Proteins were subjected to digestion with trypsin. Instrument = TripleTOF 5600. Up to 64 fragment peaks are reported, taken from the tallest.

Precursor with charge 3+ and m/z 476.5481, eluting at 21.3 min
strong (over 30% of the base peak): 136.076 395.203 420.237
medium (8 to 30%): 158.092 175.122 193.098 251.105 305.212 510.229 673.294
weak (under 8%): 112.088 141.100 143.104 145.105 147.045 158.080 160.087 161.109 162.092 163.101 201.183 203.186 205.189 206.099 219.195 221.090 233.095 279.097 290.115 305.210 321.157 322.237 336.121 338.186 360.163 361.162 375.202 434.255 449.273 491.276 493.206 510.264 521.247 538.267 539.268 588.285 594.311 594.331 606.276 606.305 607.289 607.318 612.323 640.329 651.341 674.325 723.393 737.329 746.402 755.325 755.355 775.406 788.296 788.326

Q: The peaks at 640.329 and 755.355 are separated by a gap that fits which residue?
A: The distance between the peaks is 115.026, which fits the residue mass of aspartate (D), 115.027.

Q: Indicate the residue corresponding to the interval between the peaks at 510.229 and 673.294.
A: Difference 163.065, in line with tyrosine (Y) (residue mass 163.063).

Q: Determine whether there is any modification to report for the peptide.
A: Yes, the following: an iTRAQ 8-plex tag on the N-terminus.

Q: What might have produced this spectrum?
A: [+304.2054]-DGYDYDGYR
Confidence: almost certain, 99%

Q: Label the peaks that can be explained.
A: 112.088: imm(R-NH3), 136.076: imm(Y), 158.092: y1-NH3, 175.122: y1, 251.105: int YD-CO, 279.097: int YD, 305.212: whole tag, 321.157: y2-NH3, 336.121: int GYD, 338.186: y2, 395.203: y3, 420.237: b1, 449.273: a2, 493.206: y4-NH3, 510.229: y4, 612.323: a3, 640.329: b3, 673.294: y5, 737.329: b4-H2O, 755.355: b4, 788.326: y6

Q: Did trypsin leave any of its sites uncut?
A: No, none.

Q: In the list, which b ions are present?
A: b1, b3 and b4.

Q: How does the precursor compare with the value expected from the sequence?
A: With a calculated m/z of 476.5509, the error comes to -5.8 ppm.